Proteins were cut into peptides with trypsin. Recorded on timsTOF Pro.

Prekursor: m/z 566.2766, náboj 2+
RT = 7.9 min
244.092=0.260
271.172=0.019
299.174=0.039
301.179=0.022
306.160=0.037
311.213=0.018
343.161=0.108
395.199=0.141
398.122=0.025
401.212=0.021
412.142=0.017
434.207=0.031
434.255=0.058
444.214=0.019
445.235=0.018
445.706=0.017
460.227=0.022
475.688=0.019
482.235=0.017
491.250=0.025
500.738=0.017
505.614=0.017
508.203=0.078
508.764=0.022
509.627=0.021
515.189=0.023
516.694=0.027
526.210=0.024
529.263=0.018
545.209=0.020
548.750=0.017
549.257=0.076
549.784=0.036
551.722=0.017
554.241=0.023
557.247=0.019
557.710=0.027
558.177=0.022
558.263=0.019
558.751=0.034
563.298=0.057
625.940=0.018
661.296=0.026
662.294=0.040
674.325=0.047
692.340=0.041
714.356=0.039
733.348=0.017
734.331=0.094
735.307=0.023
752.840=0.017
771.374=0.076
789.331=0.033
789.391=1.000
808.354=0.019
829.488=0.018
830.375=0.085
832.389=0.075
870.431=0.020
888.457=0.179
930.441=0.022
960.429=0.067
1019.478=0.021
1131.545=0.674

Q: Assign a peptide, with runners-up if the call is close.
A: DQVPEEMRK (0.99)

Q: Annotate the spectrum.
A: 789.391 y6; 1131.545 prec; 244.092 b2; 888.457 y7; 395.199 y6(2+); 343.161 b3; 771.374 y6-18; 434.255 y3; 563.298 y4; 674.325 y5-18; 692.340 y5; 508.764 y8(2+)